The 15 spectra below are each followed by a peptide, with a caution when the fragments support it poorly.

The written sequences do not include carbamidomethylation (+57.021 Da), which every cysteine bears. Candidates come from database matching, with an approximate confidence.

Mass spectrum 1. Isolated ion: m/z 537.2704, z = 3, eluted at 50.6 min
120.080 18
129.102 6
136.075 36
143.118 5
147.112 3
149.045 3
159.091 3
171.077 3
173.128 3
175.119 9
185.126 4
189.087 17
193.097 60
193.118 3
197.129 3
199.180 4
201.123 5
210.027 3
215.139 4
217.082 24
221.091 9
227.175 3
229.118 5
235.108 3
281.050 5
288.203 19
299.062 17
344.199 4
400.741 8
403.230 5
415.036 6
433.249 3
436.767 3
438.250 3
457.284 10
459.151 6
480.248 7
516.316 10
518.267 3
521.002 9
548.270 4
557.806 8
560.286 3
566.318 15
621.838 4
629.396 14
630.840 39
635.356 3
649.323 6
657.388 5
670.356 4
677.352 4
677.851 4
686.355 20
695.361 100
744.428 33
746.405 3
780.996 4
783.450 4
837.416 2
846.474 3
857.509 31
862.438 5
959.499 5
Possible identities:
- GYEEW(+31.99)LLNEIRR [good]
Matched intensity: 50% | Precursor neutral mass: 1608.789 Da
Peaks accounted for:
175.119  y1
344.199  y5^2
400.741  y6^2
457.284  y7^2
566.318  y8^2
630.840  y9^2
695.361  y10^2
518.267  y11^3
221.091  b2
783.450  y6-NH3
557.806  y8-NH3^2
621.838  y9-H2O^2
686.355  y10-H2O^2
193.097  a2
199.180  internal-LL-CO
227.175  internal-LL
136.075  Imm-Y
159.091  Imm-W

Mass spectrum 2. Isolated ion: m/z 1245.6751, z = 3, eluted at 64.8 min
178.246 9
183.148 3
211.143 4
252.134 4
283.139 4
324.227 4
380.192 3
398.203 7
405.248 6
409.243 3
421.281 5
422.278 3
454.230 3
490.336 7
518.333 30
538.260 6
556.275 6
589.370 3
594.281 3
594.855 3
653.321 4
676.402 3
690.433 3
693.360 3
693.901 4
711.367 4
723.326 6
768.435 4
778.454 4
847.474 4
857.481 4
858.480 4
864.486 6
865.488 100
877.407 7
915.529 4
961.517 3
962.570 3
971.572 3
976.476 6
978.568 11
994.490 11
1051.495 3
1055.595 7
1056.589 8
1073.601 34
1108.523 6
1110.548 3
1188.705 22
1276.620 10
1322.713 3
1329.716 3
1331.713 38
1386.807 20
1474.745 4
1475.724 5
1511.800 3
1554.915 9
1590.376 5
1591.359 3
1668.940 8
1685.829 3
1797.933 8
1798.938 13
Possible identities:
- ASPATQPPPLLPPSATGPDATVGGPAPTPLLPPSATASVK(+8.01) [good]
Matched intensity: 68% | Protein match: KH domain-containing, RNA-binding, signal transduction-associated protein 1 (KHDRBS1, Q07666) | Precursor neutral mass: 3734.003 Da
Peaks accounted for:
768.435  y8
865.488  y9
978.568  y10
1188.705  y12
594.855  y12^2
1386.807  y14
693.901  y14^2
1554.915  y16
1668.940  y18
1331.713  y29^2
1590.376  y34^2
556.275  b6
653.321  b7
1073.601  b11
847.474  y9-H2O
1322.713  y29-H2O^2
538.260  b6-H2O
1055.595  b11-H2O
183.148  internal-PL-CO
211.143  internal-PL
283.139  internal-GGPA
324.227  internal-PLL
398.203  internal-PATQ
405.248  internal-PPPL
409.243  internal-PTPL
421.281  internal-PPLL
454.230  internal-PPSAT
518.333  internal-PPPLL
1056.589  b11-H2O+i

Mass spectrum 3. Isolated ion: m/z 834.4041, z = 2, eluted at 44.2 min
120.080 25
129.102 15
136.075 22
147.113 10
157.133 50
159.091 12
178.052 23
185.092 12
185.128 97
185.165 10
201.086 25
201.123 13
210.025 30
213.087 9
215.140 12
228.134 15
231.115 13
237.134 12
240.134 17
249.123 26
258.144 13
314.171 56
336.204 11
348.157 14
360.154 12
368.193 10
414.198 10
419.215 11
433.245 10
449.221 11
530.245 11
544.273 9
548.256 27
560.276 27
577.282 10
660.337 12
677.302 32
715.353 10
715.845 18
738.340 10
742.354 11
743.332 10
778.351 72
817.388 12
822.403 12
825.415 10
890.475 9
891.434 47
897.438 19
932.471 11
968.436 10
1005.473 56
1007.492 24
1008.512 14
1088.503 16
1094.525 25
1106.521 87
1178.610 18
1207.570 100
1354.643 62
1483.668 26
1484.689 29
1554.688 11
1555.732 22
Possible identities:
- IAEFTTNLTEEE(+14.02)EK [fair]
- IAEFTTNLTEEEE(+14.02)K [speculative]
Protein match: Myosin-9 (MYH9, P35579) | Precursor neutral mass: 1666.794 Da
Peaks accounted for, taking the likeliest candidate:
147.113  y1
419.215  y3
548.256  y4
677.302  y5
778.351  y6
891.434  y7
1005.473  y8
1106.521  y9
1207.570  y10
1354.643  y11
1483.668  y12
742.354  y12^2
1554.688  y13
185.128  b2
314.171  b3
890.475  b8
129.102  y1-H2O
258.144  y2-H2O
530.245  y4-H2O
1088.503  y9-H2O
544.273  b5-H2O
157.133  a2
825.415  p-H2O^2
201.086  internal-AE
215.140  internal-LT
228.134  internal-NL
231.115  internal-FT-H2O
249.123  internal-FT
348.157  internal-AEF
120.080  Imm-F

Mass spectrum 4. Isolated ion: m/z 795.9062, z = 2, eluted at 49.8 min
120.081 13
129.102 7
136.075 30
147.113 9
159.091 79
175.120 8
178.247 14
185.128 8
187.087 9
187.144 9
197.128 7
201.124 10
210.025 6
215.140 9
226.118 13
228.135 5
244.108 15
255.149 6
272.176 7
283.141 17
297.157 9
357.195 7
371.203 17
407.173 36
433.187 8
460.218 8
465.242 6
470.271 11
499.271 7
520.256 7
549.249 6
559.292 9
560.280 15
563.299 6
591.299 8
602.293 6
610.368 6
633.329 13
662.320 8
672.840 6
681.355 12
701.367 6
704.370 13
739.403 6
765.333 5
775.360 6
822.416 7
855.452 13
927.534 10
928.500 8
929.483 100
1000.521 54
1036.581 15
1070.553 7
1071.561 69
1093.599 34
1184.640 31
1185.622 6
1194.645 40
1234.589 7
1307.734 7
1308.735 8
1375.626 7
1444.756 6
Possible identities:
- YGWLAAPQAYVSEK(+8.01) [firm]
Matched intensity: 58% | Protein match: 1,4-alpha-glucan-branching enzyme (GBE1, Q04446) | Precursor neutral mass: 1589.798 Da
Peaks accounted for:
371.203  y3
470.271  y4
633.329  y5
704.370  y6
929.483  y8
465.242  y8^2
1000.521  y9
1071.561  y10
1184.640  y11
407.173  b3
520.256  b4
591.299  b5
563.299  a5
185.128  internal-LA
226.118  internal-PQ
244.108  internal-GW
297.157  internal-APQ
357.195  internal-GWL
460.218  internal-PQAY
559.292  internal-PQAYV
136.075  Imm-Y
159.091  Imm-W

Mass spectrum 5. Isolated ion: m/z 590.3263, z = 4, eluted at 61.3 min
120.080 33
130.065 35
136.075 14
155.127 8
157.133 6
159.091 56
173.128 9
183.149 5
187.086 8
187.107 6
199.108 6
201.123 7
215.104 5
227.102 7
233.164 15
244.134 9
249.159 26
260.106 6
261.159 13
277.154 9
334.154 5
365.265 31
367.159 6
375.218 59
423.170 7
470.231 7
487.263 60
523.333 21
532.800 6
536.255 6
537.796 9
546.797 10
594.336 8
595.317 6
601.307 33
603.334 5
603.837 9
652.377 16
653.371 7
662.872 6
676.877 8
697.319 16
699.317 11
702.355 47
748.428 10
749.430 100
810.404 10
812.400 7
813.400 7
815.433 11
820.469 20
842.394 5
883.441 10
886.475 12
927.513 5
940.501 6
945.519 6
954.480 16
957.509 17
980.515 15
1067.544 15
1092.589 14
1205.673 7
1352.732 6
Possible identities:
- ESK(+8.01)K(+8.01)EDLVFIFWAPESAPLK(+8.01) [firm]
Matched intensity: 51% | Precursor neutral mass: 2357.276 Da
Peaks accounted for:
155.127  y1
365.265  y3
523.333  y5
652.377  y6
749.430  y7
375.218  y7^2
820.469  y8
945.519  b8
1092.589  b9
546.797  b9^2
1205.673  b10
603.334  b10^2
1352.732  b11
676.877  b11^2
601.307  b5-NH3
927.513  b8-H2O
537.796  b9-H2O^2
594.336  b10-H2O^2
199.108  internal-PE-CO
227.102  internal-PE
233.164  internal-FI-CO
261.159  internal-FI
334.154  internal-FW
120.080  Imm-F
159.091  Imm-W

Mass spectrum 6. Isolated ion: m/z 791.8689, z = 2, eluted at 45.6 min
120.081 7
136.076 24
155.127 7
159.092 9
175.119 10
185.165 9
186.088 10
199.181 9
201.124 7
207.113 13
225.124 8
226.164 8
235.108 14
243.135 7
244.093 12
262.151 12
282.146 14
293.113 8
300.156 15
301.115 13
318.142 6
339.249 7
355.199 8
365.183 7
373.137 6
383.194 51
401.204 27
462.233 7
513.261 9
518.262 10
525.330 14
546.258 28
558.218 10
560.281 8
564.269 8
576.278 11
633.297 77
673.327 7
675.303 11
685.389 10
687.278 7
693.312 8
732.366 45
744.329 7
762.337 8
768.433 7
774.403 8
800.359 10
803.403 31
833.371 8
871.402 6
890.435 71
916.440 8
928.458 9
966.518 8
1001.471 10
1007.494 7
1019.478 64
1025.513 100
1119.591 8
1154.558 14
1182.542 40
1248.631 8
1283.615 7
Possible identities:
- ANDQEPCGWWLAK(+8.01) [good]
Matched intensity: 30% | Protein match: RNA-binding protein FXR1 (FXR1, P51114) | Precursor neutral mass: 1581.723 Da
Peaks accounted for:
155.127  y1
226.164  y2
339.249  y3
525.330  y4
768.433  y6
928.458  y7
1025.513  y8
513.261  y8^2
1154.558  y9
186.088  b2
301.115  b3
558.218  b5
633.297  y10-NH3^2
373.137  internal-DQE
800.359  internal-PCGWWL
159.092  Imm-W

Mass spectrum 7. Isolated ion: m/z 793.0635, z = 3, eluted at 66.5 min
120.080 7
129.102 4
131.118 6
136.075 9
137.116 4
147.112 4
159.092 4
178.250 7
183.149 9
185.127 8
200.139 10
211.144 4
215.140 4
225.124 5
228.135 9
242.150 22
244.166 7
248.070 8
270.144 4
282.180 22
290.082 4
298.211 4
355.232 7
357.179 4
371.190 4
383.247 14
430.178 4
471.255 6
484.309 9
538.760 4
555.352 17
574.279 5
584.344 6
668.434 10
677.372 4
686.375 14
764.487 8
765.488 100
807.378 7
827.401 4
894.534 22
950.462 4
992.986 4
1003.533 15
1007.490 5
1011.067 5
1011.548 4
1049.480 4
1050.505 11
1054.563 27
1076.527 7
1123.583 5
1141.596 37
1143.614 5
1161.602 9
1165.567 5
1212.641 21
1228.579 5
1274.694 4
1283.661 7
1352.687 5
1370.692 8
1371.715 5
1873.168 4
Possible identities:
- LQLEYCSLSAASCEPLASVLR(+10.01) [firm]
Matched intensity: 66% | Protein match: Ribonuclease inhibitor (RNH1, P13489) | Precursor neutral mass: 2376.169 Da
Peaks accounted for:
185.127  y1
298.211  y2
484.309  y4
555.352  y5
668.434  y6
765.488  y7
383.247  y7^2
894.534  y8
1054.563  y9
1141.596  y10
1212.641  y11
1283.661  y12
1370.692  y13
242.150  b2
355.232  b3
807.378  b6
1007.490  b8
1165.567  b10
1123.583  y10-H2O
1352.687  y13-H2O
225.124  b2-NH3
1076.527  b9-H2O
183.149  internal-PL-CO
211.144  internal-PL
248.070  internal-CS
282.180  internal-PLA
290.082  internal-CE
136.075  Imm-Y

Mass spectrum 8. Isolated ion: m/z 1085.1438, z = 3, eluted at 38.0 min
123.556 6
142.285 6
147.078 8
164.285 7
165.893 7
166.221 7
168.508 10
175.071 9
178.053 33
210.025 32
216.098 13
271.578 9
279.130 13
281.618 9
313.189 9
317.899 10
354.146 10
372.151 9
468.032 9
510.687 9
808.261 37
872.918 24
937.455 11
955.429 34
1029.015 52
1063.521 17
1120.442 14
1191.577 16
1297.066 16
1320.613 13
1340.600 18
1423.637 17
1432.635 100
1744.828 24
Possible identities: no peptide assigned
Precursor neutral mass: 3252.410 Da

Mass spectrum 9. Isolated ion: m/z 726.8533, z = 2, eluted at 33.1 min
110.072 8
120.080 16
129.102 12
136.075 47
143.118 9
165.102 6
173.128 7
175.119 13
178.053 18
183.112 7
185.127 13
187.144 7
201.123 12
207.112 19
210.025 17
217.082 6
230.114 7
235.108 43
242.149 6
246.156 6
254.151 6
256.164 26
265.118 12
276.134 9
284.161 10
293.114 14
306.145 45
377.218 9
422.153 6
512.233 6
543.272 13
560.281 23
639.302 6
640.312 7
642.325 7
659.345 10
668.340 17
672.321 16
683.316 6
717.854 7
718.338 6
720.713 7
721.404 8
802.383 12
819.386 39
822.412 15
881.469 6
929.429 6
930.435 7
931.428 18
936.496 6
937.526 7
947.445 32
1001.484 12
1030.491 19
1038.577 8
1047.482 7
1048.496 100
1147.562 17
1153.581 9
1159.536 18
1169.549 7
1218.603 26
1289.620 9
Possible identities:
- YAAVTQFEATDAR(+10.01) [firm]
Matched intensity: 59% | Precursor neutral mass: 1451.692 Da
Peaks accounted for:
185.127  y1
256.164  y2
543.272  y5
672.321  y6
819.386  y7
947.445  y8
1048.496  y9
1147.562  y10
1218.603  y11
235.108  b2
306.145  b3
929.429  y8-H2O
1030.491  y9-H2O
207.112  a2
717.854  p-H2O^2
718.338  p-NH3^2
173.128  internal-VT-CO
183.112  internal-VT-H2O
201.123  internal-VT
217.082  internal-TD
230.114  internal-TQ
242.149  internal-AAV
276.134  internal-QF
120.080  Imm-F
136.075  Imm-Y
930.435  y8-H2O+i

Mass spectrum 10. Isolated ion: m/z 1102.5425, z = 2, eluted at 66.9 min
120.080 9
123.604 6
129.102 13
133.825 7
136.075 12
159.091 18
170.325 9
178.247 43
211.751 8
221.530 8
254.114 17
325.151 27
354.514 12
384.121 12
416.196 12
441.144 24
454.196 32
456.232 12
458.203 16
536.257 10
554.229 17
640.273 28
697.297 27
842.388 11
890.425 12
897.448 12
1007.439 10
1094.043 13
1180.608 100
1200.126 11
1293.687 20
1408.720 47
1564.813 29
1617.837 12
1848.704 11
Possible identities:
- VD(-18.01)GAEWGVDLPSVEAQLGSHR [good]
Matched intensity: 58% | Protein match: Plectin (PLEC, Q15149) | Precursor neutral mass: 2203.070 Da
Peaks accounted for:
456.232  y4
897.448  y8
1180.608  y11
1293.687  y12
1408.720  y13
1564.813  y15
254.114  b3
325.151  b4
454.196  b5
640.273  b6
697.297  b7
458.203  internal-WGVD
159.091  Imm-W

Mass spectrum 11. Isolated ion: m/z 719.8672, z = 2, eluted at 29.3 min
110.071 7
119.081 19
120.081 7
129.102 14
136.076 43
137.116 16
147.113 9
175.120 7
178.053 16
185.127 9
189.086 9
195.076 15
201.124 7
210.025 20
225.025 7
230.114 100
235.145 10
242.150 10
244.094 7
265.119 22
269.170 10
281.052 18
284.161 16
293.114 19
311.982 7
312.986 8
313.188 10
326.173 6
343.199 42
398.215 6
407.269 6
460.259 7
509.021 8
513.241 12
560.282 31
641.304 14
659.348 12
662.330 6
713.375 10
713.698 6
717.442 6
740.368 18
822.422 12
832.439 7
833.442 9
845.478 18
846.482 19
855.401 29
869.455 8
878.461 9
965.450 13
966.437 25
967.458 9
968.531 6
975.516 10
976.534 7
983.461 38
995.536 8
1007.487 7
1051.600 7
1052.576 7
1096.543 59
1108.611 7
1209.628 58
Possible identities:
- TQLLQDVQDENK(+8.01) [firm]
Matched intensity: 46% | Protein match: Kinectin (KTN1, Q86UP2) | Precursor neutral mass: 1437.720 Da
Peaks accounted for:
269.170  y2
398.215  y3
513.241  y4
641.304  y5
740.368  y6
855.401  y7
983.461  y8
1096.543  y9
1209.628  y10
230.114  b2
343.199  b3
137.116  y1-H2O
965.450  y8-H2O
966.437  y8-NH3
326.173  b3-NH3
242.150  internal-QL
244.094  internal-QD

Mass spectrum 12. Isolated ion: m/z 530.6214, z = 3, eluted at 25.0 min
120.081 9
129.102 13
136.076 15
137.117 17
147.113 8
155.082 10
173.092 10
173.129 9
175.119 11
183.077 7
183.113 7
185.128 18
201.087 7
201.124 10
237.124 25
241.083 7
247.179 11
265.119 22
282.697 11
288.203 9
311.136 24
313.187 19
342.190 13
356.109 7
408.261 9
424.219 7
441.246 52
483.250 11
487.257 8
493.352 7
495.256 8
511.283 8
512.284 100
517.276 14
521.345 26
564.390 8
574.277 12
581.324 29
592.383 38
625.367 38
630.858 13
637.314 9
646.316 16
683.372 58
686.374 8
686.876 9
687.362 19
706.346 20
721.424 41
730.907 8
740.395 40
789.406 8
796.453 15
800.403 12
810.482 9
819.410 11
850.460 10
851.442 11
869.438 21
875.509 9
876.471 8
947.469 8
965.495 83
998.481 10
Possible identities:
- LR(+10.01)QLAEEDLAQQR(+10.01) [firm]
Matched intensity: 50% | Protein match: Plectin (PLEC, Q15149) | Precursor neutral mass: 1588.842 Da
Peaks accounted for:
185.128  y1
313.187  y2
441.246  y3
512.284  y4
625.367  y5
740.395  y6
869.438  y7
998.481  y8
408.261  b3
521.345  b4
592.383  b5
721.424  b6
850.460  b7
965.495  b8
483.250  b8^2
424.219  y3-NH3
495.256  y4-NH3
493.352  a4
564.390  a5
173.092  internal-AE-CO
183.077  internal-AE-H2O
201.087  internal-AE

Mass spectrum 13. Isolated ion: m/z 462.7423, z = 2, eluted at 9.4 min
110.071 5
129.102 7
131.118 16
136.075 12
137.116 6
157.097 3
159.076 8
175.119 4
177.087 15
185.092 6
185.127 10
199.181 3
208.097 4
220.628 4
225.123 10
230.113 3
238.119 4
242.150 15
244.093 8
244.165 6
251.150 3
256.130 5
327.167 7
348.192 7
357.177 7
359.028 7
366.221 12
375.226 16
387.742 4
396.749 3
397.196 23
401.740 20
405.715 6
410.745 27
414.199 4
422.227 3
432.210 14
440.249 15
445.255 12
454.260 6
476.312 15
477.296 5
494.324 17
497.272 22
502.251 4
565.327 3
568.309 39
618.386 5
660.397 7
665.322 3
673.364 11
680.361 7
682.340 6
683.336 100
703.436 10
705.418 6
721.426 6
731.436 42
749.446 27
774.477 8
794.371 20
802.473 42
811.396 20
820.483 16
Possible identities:
- IQDAGPASR(+10.01) [firm]
Matched intensity: 38% | Protein match: Zinc finger CCCH-type antiviral protein 1 (ZC3HAV1, Q7Z2W4) | Precursor neutral mass: 923.470 Da
Peaks accounted for:
185.127  y1
440.249  y4
220.628  y4^2
497.272  y5
568.309  y6
683.336  y7
811.396  y8
242.150  b2
357.177  b3
665.322  y7-H2O
794.371  y8-NH3
397.196  y8-H2O^2
225.123  b2-NH3
238.119  internal-PAS-H2O
244.093  internal-DAG
256.130  internal-PAS

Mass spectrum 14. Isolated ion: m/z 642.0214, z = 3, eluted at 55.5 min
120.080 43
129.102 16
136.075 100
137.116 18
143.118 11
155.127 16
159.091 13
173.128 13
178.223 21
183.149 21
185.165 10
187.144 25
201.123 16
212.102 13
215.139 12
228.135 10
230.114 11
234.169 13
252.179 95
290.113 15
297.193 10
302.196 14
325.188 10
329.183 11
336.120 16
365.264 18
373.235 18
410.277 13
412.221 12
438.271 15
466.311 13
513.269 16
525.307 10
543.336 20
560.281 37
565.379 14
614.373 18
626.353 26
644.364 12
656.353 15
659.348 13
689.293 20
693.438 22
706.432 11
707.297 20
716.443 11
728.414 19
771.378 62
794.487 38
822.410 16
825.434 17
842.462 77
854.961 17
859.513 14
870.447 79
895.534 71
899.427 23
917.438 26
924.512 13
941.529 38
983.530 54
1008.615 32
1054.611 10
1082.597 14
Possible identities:
- K(+8.01)EYGGLDVLVNNAGIAFK(+8.01) [firm]
Matched intensity: 45% | Protein match: Carbonyl reductase [NADPH] 1 (CBR1, P16152) | Precursor neutral mass: 1923.042 Da
Peaks accounted for:
155.127  y1
302.196  y2
373.235  y3
543.336  y5
614.373  y6
728.414  y7
842.462  y8
941.529  y9
1054.611  y10
656.353  b6
771.378  b7
870.447  b8
983.530  b9
1082.597  b10
137.116  y1-H2O
825.434  y8-NH3
924.512  y9-NH3
626.353  y12-NH3^2
228.135  internal-GGL
120.080  Imm-F
136.075  Imm-Y

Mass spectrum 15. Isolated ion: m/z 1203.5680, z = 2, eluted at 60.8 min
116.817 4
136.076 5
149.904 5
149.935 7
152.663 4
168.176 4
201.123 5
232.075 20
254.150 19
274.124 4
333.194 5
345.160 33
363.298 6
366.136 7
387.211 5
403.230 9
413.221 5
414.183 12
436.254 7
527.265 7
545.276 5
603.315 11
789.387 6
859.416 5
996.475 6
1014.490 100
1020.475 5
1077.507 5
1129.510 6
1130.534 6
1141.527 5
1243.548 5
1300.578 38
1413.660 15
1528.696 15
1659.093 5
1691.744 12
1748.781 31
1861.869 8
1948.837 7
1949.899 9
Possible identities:
- ACLISLGYDIGNDPQGEAEFAR(+10.01) [firm]
Matched intensity: 72% | Protein match: Alpha-actinin-1 (ACTN1, P12814) | Precursor neutral mass: 2405.121 Da
Peaks accounted for:
403.230  y3
603.315  y5
789.387  y7
1014.490  y9
1129.510  y10
1243.548  y11
1300.578  y12
1413.660  y13
1528.696  y14
1691.744  y15
1748.781  y16
1861.869  y17
232.075  b2
345.160  b3
545.276  b5
996.475  y9-H2O
527.265  b5-H2O
201.123  internal-IS
274.124  internal-CL
136.076  Imm-Y

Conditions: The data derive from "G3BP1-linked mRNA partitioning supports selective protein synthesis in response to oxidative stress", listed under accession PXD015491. The sample was taken from Homo sapiens. The study asks how the stress granule nucleator G3BP1 partitions mRNAs and proteins under arsenite-induced oxidative stress in prostate cancer PC-3 cells. For proteomics, APEX proximity labelling compared heavy SILAC cells expressing APEX-G3BP1 with light SILAC cells expressing empty APEX vector, with or without arsenite. Biotinylated proteins were pulled down with streptavidin and the light and heavy samples were mixed per run. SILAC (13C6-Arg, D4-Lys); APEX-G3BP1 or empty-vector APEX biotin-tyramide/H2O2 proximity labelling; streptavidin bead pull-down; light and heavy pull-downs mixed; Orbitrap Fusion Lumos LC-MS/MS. Recorded for this sample: strain: PC-3; material: cells; extract: streptavidin pull-down of APEX-biotinylated proteins; silac mix: light empty-vector APEX control and heavy APEX-G3BP1. Digestion enzyme: trypsin. The mass spectrometer used was Orbitrap Fusion Lumos, with HCD as the fragmentation method.